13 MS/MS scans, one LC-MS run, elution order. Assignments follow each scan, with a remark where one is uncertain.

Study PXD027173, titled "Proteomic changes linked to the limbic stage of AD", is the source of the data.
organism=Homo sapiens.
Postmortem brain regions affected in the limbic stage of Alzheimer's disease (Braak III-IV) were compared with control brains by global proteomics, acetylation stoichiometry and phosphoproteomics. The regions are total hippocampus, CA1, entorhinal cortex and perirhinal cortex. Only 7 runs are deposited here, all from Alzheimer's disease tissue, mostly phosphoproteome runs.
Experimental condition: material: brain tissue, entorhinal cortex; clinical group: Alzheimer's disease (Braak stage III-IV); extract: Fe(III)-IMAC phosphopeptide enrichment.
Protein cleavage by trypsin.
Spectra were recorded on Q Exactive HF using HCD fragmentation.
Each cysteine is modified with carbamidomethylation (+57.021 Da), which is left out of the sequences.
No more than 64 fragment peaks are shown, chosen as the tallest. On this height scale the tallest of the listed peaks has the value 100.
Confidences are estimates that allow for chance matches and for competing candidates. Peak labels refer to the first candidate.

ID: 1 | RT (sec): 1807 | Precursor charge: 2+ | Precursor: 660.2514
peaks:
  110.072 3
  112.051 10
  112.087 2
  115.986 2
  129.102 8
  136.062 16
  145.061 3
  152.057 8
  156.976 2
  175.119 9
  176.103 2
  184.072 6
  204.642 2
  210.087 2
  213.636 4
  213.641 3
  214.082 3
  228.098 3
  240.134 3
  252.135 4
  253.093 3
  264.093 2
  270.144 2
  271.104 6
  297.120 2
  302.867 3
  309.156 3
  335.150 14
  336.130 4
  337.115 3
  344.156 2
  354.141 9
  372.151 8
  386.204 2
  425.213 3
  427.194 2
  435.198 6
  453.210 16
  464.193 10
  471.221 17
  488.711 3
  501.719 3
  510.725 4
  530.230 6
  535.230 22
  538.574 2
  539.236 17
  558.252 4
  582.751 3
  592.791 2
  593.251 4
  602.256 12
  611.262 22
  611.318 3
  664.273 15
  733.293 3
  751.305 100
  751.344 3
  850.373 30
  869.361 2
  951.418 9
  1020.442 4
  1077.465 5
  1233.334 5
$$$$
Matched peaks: y1 at 175.119; y2 at 335.150; y3 at 464.193; y4 at 535.230; y5 at 664.273; y6 at 751.305; y7 at 850.373; y8 at 951.418; b2 at 145.061; y6-H2O at 733.293; y9-H3PO4 at 1020.442; y9-H3PO4 2+ at 510.725; y10-H3PO4 at 1077.465; y10-H3PO4 2+ at 539.236; y11-H3PO4 2+ at 582.751; b3-H2O at 184.072; b4-H3PO4 at 271.104; b5-H3PO4 at 372.151; b6-H3PO4 at 471.221; b7-H3PO4 at 558.252; parent-H3PO4 2+ at 611.262; R-NH3 immonium at 112.087
Peptide call: GSGS[Phospho]TVSEAECR
Est. probability: 99%
Alternative assignments: none
Formula: C46H79N16O25PS | Calculated mass: 1318.4861 Da | Explained intensity: 63% | Bonds covered: 9 of 11 | Protein match: PHD finger protein 24 (PHF24, Q9UPV7) | Location: 306-317

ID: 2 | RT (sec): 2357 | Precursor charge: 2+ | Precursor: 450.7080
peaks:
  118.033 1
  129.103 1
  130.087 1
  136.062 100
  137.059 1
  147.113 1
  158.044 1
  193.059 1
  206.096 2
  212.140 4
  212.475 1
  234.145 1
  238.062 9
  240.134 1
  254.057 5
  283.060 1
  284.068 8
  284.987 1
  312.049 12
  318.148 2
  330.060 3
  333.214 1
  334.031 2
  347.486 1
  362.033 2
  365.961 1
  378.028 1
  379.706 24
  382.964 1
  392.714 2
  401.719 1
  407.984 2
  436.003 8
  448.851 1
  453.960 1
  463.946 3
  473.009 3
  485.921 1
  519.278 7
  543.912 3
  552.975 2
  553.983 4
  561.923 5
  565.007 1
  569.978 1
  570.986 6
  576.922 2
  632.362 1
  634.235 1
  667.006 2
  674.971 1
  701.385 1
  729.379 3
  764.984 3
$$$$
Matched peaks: y1 at 147.113; y2 at 234.145; y3 at 333.214; y5 at 519.278; y6 at 632.362; y1-H2O at 129.103; y1-NH3 at 130.087; y7-H3PO4 at 701.385; parent-H3PO4 2+ at 401.719
Peptide call: TS[Phospho]LGEVSK
Est. probability: 60%
Alternative assignments: T[Phospho]SLGEVSK (confidence 25%)
Localization is not certain.
Protein match: Neurabin-1 (PPP1R9A, Q9ULJ8) | Location: 839-846

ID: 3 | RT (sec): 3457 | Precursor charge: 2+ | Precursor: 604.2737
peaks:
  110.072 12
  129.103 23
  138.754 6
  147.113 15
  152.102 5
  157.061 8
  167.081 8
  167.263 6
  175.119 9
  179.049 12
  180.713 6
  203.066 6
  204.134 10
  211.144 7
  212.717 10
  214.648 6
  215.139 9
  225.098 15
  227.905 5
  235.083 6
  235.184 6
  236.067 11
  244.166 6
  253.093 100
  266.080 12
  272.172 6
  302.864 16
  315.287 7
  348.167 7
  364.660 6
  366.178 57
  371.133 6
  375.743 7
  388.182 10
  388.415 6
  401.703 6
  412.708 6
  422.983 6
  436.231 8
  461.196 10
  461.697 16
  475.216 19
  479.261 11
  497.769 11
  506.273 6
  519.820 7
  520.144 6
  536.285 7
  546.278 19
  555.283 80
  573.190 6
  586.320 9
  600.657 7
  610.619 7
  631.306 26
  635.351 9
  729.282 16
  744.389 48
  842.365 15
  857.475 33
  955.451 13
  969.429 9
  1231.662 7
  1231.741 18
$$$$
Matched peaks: y1 at 147.113; y2 at 204.134; y3 at 371.133; y5 at 573.190; y7 at 729.282; y8 at 842.365; y9 at 955.451; b2 at 253.093; b3 at 366.178; b4 at 479.261; b5 at 536.285; b6 at 635.351; y1-H2O at 129.103; y4-H3PO4 at 388.182; y5-H3PO4 at 475.216; y7-H3PO4 at 631.306; y8-H3PO4 at 744.389; y9-H3PO4 at 857.475; y10-H3PO4 2+ at 497.769; b2-H2O at 235.083; b3-H2O at 348.167; a2 at 225.098; parent-H3PO4 2+ at 555.283; SD internal at 203.066; H immonium at 110.072
Peptide call: DHLLGVSDS[Phospho]GK
Est. probability: 95%
Alternative assignments: none
Formula: C47H79N14O21P | Calculated mass: 1206.5282 Da | Explained intensity: 63% | Bonds covered: 8 of 10 | Protein match: Guanine deaminase (GDA, Q9Y2T3) | Location: 31-41

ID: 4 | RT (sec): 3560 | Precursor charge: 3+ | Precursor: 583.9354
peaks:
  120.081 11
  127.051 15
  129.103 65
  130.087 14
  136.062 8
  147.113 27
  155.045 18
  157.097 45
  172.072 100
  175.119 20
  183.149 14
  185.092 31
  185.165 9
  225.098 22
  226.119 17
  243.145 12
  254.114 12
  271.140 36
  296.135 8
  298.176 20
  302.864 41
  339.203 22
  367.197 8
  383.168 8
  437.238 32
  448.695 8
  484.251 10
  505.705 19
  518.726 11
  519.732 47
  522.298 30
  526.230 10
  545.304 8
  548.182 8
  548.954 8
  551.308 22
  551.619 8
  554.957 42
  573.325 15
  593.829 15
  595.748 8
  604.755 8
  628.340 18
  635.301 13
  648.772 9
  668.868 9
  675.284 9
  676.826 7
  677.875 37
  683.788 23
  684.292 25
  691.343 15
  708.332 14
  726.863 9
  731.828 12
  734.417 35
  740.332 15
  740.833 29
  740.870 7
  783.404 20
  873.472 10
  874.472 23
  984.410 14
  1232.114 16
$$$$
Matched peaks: y1 at 147.113; y5 at 573.325; y8 at 984.410; y10 2+ at 604.755; y12 2+ at 683.788; b2 at 172.072; b3 at 271.140; y1-H2O at 129.103; y1-NH3 at 130.087; y10-H2O 2+ at 595.748; y13-H3PO4 2+ at 691.343; b2-NH3 at 155.045; b3-NH3 at 254.114; b4-NH3 at 367.197; a3 at 243.145; ASH internal at 296.135; ASHS internal at 383.168; y12 2+ 13C at 684.292
Peptide call: GNVLASHSPM[Oxidation]S[Phospho]PESIK
Est. probability: 65%
Alternative assignments: GNVLASHS[Phospho]PM[Oxidation]SPESIK (confidence 35%)
Localization is not certain.
Protein match: Dedicator of cytokinesis protein 3 (DOCK3, Q8IZD9) | Location: 1648-1663

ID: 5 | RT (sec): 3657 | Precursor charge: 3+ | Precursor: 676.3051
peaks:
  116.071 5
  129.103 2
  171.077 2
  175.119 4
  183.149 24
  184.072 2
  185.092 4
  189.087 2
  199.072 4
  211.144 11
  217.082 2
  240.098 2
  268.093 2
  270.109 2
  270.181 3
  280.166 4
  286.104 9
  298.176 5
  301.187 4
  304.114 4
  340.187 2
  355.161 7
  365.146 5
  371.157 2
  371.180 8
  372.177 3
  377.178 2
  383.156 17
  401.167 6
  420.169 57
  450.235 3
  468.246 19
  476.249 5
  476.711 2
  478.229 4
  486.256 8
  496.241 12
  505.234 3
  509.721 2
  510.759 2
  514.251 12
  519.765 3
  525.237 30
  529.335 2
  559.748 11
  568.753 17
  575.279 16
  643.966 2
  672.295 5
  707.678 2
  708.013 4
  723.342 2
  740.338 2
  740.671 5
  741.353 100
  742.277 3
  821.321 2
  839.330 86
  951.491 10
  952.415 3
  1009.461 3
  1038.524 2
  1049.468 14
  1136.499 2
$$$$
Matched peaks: y5 at 529.335; y9 at 1009.461; y9 2+ at 505.234; b5 2+ at 304.114; b9 2+ at 509.721; y1-H2O at 129.103; y3-H2O at 301.187
Peptide call: KSHSS[Phospho]PSLNPDTS[Phospho]PITAK
Est. probability: 25%
Alternative assignments: KS[Phospho]HSSPSLNPDTS[Phospho]PITAK (confidence 10%); KSHS[Phospho]SPSLNPDTS[Phospho]PITAK (confidence 10%); KSHSSPS[Phospho]LNPDTS[Phospho]PITAK (confidence 5%)
Localization is not certain.

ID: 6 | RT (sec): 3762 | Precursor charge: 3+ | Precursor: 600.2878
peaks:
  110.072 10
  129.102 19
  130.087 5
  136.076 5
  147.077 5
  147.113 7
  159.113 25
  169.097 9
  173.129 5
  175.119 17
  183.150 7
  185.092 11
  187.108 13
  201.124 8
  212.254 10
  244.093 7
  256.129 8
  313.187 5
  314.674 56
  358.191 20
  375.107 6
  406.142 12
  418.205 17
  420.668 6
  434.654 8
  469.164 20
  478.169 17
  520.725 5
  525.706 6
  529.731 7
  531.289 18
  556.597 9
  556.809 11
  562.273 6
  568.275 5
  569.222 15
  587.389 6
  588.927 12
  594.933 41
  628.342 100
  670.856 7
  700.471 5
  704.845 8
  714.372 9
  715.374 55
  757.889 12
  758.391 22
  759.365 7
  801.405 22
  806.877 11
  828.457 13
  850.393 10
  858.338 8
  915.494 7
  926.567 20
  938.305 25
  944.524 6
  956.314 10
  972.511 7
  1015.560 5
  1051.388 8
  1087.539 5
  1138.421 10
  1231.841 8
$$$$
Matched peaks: y1 at 147.113; y5 at 587.389; y6 at 700.471; y8 at 926.567; y14 2+ at 806.877; y15 2+ at 850.393; b2 at 187.108; y1-H2O at 129.102; y1-NH3 at 130.087; y12-H3PO4 2+ at 670.856; y13-H3PO4 2+ at 714.372; y14-H3PO4 2+ at 757.889; y15-H3PO4 2+ at 801.405; b2-H2O at 169.097; b3-H2O at 256.129; a2 at 159.113; y14-H3PO4 2+ 13C at 758.391
Peptide call: VSSSSES[Phospho]EPELAQLKK
Est. probability: 50%
Alternative assignments: VSSSS[Phospho]ESEPELAQLKK (confidence 45%)
Localization is not certain.
Protein match: Ankyrin-2 (ANK2, Q01484) | Location: 2660-2675

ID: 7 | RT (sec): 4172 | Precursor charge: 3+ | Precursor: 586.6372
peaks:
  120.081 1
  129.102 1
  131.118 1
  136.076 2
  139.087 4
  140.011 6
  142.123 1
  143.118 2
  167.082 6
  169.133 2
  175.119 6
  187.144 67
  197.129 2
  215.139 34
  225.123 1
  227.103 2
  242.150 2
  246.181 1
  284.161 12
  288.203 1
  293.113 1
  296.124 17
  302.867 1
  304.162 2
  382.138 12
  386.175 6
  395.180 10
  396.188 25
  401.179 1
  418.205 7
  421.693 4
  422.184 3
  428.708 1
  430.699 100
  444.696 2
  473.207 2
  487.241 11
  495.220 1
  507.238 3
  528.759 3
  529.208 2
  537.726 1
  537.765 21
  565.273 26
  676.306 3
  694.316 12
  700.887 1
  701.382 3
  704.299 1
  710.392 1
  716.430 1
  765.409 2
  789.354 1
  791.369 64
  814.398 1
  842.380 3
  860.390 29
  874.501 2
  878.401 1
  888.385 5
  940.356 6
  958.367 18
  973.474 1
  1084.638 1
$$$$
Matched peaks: y2 at 246.181; y6 at 716.430; y8 at 874.501; y10 at 1084.638; b2 at 242.150; y1-H2O at 129.102; y14-NH3 2+ at 814.398; b2-NH3 at 225.123
Peptide call: LQQS[Phospho]HPLSATQIQVK
Est. probability: 85%
Alternative assignments: none
Formula: C73H125N22O26P | Calculated mass: 1756.8873 Da | Explained intensity: 2% | Bonds covered: 5 of 14 | Protein match: Spectrin alpha chain, non-erythrocytic 1 (SPTAN1, Q13813) | Location: 321-335

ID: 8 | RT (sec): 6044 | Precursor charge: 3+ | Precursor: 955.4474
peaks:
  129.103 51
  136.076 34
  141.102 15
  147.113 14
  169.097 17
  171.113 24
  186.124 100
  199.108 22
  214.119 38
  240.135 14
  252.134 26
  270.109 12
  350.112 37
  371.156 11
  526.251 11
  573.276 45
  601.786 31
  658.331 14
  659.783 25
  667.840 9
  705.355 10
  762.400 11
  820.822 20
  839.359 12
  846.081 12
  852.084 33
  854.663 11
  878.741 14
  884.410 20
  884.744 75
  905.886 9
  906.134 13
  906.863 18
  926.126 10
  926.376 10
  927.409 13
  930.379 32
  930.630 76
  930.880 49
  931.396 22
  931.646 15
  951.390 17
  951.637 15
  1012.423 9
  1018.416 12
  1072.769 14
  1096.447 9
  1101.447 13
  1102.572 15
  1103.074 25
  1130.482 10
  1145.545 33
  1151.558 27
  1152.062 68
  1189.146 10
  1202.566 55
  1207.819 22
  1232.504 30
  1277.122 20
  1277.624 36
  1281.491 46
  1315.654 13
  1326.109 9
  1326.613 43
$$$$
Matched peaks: y1 at 147.113; y7 at 762.400; y11 at 1145.545; y11 2+ at 573.276; y12 at 1202.566; y12 2+ at 601.786; y13 at 1315.654; y13 2+ at 658.331; y22 2+ at 1151.558; y25 2+ at 1326.109; y25 3+ at 884.410; b2 at 214.119; y1-H2O at 129.103; y22-H3PO4 2+ at 1102.572; y25-H3PO4 2+ at 1277.122; a2 at 186.124; PAT[Phospho] internal at 350.112; y22-H3PO4 2+ 13C at 1103.074; y22 2+ 13C at 1152.062; y25-H3PO4 2+ 13C at 1277.624
Peptide call: NVPAT[Phospho]PPRTGS[Phospho]PLTIGPGNDQSATEVK
Est. probability: 85%
Alternative assignments: none
Formula: C115H192N34O47P2 | Calculated mass: 2863.3154 Da | Explained intensity: 42% | Bonds covered: 7 of 26 | Protein match: SH3-containing GRB2-like protein 3-interacting protein 1 (SGIP1, Q9BQI5) | Location: 255-281

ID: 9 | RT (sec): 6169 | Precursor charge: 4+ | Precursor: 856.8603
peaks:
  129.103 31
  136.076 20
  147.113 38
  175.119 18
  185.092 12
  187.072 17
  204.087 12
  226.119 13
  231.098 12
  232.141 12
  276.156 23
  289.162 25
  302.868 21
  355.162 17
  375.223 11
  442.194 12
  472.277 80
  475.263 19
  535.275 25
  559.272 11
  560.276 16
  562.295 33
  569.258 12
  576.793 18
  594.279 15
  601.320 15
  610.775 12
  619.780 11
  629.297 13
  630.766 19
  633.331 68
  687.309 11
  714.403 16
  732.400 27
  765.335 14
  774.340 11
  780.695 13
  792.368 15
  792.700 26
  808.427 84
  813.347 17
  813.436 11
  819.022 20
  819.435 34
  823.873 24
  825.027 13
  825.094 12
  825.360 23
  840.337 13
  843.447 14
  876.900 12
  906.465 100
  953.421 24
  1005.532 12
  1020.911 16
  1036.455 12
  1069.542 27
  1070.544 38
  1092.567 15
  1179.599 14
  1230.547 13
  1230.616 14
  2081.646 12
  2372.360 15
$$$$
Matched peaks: y1 at 147.113; y2 at 276.156; y3 at 375.223; y4 at 472.277; y5 at 601.320; y6 at 714.403; y7 at 843.447; y9 at 1069.542; y9 2+ at 535.275; b3 at 226.119; b4 at 355.162; b5 at 442.194; b9 at 840.337; b10 at 953.421; y1-H2O at 129.103; y10-H3PO4 2+ at 576.793; b11-H2O at 1036.455
Peptide call: GPAESPDEGITTTEGEGECEQT[Phospho]PEELEPVEK
Est. probability: 50%
Alternative assignments: GPAESPDEGITT[Phospho]TEGEGECEQTPEELEPVEK (confidence 15%); GPAESPDEGIT[Phospho]TTEGEGECEQTPEELEPVEK (confidence 15%); GPAESPDEGITTT[Phospho]EGEGECEQTPEELEPVEK (confidence 10%)
Localization is not certain.
Protein match: Microtubule-associated protein 1B (MAP1B, P46821) | Location: 887-917

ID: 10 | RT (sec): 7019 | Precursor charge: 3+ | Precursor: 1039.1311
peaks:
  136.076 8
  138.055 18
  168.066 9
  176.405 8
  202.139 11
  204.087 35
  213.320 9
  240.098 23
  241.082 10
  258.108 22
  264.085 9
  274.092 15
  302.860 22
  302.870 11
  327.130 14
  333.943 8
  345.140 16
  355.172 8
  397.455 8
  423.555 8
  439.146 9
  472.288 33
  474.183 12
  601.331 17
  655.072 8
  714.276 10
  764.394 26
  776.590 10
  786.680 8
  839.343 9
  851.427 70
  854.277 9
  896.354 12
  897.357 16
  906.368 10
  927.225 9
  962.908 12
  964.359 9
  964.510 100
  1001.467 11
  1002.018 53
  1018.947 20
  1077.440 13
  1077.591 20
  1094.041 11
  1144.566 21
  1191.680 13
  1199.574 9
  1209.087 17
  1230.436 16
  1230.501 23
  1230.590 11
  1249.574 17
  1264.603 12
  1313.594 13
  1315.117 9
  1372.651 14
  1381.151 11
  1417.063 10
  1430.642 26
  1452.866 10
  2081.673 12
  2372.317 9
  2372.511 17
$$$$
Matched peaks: y4 at 472.288; y5 at 601.331; y6 at 764.394; y7 at 851.427; y8 at 964.510; y9 at 1077.591; b2 at 258.108; b3 at 345.140; b4 at 474.183; b2-H2O at 240.098; b2-NH3 at 241.082; b3-H2O at 327.130; Y immonium at 136.076
Peptide call: EQSEQETS[Phospho]DPERGQEDLILSYEPVTR
Est. probability: 60%
Alternative assignments: EQSEQET[Phospho]SDPERGQEDLILSYEPVTR (confidence 25%)
Localization is not certain.
Protein match: Disks large homolog 2 (DLG2, Q15700) | Location: 649-674

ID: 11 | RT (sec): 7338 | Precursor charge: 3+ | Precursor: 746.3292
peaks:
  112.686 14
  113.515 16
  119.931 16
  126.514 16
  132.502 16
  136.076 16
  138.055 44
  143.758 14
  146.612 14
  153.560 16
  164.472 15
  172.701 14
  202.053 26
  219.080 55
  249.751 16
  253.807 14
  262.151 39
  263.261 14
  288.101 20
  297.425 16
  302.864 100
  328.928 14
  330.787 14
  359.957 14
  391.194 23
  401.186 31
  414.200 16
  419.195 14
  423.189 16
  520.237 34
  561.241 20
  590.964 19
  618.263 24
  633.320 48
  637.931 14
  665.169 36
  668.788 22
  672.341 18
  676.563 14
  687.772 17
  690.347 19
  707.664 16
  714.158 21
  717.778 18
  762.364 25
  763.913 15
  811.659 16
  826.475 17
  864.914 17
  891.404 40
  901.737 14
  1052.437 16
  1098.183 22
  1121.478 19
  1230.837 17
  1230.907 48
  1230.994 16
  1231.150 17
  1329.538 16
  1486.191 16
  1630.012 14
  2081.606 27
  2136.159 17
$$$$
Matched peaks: y2 at 262.151; y3 at 391.194; y4 at 520.237; y5 at 633.320; y6 at 762.364; y7 at 891.404; y11 2+ at 717.778; b2 at 219.080; b4 at 419.195; b7 at 690.347; y9-H3PO4 at 1121.478; y9-H3PO4 2+ at 561.241; y10-H3PO4 2+ at 618.263; y11-H3PO4 2+ at 668.788; b3-H2O at 288.101; b4-H2O at 401.186; b7-H2O at 672.341; b12-NH3 at 1329.538
Peptide call: AM[Oxidation]SIASILTNT[Phospho]M[Oxidation]EELEESR
Est. probability: 98%
Alternative assignments: none
Formula: C87H150N23O39PS2 | Calculated mass: 2235.9640 Da | Explained intensity: 35% | Bonds covered: 10 of 18 | Protein match: Sodium channel protein type 2 subunit alpha (SCN2A, Q99250) | Location: 704-722

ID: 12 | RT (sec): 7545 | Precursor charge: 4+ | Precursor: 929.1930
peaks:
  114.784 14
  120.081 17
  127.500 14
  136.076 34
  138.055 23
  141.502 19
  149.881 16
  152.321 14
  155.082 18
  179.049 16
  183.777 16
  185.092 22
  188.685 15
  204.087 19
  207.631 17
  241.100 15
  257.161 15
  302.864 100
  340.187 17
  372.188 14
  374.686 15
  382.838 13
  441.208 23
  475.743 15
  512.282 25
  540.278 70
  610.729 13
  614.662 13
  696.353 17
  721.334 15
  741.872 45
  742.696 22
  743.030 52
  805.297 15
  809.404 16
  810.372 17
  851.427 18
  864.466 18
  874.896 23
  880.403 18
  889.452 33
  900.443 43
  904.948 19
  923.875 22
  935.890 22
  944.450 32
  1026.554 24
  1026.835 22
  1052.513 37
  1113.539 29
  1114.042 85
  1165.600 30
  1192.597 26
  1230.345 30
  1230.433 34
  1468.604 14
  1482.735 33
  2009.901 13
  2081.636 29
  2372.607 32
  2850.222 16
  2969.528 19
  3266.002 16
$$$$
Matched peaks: y8 at 889.452; y9 at 1052.513; y10 at 1165.600; y13 at 1482.735; y13 2+ at 741.872; y20 2+ at 1113.539; y20 3+ at 742.696; b5 at 441.208; b6 at 540.278; b13-H3PO4 at 1192.597; a6 at 512.282; PEI internal at 340.187; SANV internal at 372.188; F immonium at 120.081; Y immonium at 136.076; y20 3+ 13C at 743.030
Peptide call: APSANVPQSSAIS[Phospho]PTPEISSETPGYIYSSNFHAVK
Est. probability: 45%
Alternative assignments: APSANVPQSS[Phospho]AISPTPEISSETPGYIYSSNFHAVK (confidence 20%); APSANVPQS[Phospho]SAISPTPEISSETPGYIYSSNFHAVK (confidence 15%); APSANVPQSSAISPT[Phospho]PEISSETPGYIYSSNFHAVK (confidence 5%)
Localization is not certain.
Protein match: Sorbin and SH3 domain-containing protein 1 (SORBS1, Q9BX66) | Location: 628-662

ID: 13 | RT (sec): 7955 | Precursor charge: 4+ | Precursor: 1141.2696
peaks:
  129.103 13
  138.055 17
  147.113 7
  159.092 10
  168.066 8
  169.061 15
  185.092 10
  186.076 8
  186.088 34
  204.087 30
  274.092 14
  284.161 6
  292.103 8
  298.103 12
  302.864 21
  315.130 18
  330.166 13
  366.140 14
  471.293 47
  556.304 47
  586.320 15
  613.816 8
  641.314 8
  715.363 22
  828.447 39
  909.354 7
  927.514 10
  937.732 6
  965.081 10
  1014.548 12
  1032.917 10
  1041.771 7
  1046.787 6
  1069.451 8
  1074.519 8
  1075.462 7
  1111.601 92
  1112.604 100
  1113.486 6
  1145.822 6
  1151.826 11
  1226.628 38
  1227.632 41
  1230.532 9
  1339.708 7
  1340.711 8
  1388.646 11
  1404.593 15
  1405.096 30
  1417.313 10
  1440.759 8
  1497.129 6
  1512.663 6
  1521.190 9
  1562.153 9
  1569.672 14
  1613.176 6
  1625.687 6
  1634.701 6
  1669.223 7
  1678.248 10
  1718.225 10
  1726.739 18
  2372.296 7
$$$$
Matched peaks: y1 at 147.113; y4 at 471.293; y5 at 586.320; y6 at 715.363; y7 at 828.447; y8 at 927.514; y9 at 1014.548; y10 at 1111.601; y10 2+ at 556.304; y11 at 1226.628; y11 2+ at 613.816; y12 at 1339.708; y13 at 1440.759; b2 at 186.088; b3 at 315.130; b12 at 1388.646; b26 2+ at 1497.129; y1-H2O at 129.103; b2-NH3 at 169.061; b3-NH3 at 298.103; b27-H3PO4 2+ at 1512.663; PS internal at 185.092; PSV internal at 284.161; TLD internal at 330.166; PSVLED internal at 641.314; W immonium at 159.092; y10 13C at 1112.604; y11 13C at 1227.632; y12 13C at 1340.711
Peptide call: GQEPNDTNQYLKPPSRPS[Phospho]PDSSESDWETLDPSVLEDPNLK
Est. probability: 50%
Alternative assignments: GQEPNDTNQYLKPPS[Phospho]RPSPDSSESDWETLDPSVLEDPNLK (confidence 10%); GQEPNDTNQYLKPPSRPSPDS[Phospho]SESDWETLDPSVLEDPNLK (confidence 10%); GQEPNDTNQYLKPPSRPSPDSS[Phospho]ESDWETLDPSVLEDPNLK (confidence 10%)
Localization is not certain.